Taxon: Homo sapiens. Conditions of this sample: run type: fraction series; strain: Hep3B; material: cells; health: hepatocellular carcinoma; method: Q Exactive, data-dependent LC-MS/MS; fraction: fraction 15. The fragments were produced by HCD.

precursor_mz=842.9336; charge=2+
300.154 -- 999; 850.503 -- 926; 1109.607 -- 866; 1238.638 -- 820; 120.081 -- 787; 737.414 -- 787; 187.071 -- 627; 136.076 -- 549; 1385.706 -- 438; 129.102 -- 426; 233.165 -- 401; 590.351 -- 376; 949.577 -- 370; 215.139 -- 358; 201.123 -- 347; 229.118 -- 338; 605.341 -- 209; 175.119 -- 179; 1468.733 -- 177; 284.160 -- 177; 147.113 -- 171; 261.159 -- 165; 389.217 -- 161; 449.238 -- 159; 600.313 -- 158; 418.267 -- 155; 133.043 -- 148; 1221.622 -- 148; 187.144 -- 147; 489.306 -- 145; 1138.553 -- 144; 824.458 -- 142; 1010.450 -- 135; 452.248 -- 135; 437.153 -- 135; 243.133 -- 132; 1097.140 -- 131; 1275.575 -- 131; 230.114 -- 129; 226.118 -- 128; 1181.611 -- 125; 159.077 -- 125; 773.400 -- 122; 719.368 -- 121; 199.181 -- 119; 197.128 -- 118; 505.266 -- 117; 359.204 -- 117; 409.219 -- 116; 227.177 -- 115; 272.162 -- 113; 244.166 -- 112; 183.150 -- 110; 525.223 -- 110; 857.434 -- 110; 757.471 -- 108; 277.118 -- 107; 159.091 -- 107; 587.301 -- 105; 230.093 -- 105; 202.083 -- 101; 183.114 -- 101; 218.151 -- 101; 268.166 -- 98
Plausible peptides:
  GELFEC(cam)VLFTASLAK | 0.99
PTMs: carbamidomethylation on C6; Calculated monoisotopic mass: 1683.8542 Da; Precursor error: -0.9 ppm; Intensity explained: 64%; Cleavages seen: 12 of 14; Neutral mass: 1683.853 Da; Residues the ladder does not order: G1-E2, S12-L13
Peak identities:
120.081  immonium F
129.102  y1-H2O
133.043  immonium C(cam)
147.113  y1
159.077  a2
187.071  b2
201.123  y2-NH3
215.139  int. EL-CO
218.151  y2
233.165  int. LF-CO
243.133  int. EL
261.159  int. LF
272.162  a3
277.118  int. FE
300.154  b3
418.267  y4
489.306  y5
590.351  y6
737.414  y7
850.503  y8
949.577  y9
1109.607  y10
1221.622  y11-NH3
1238.638  y11
1385.706  y12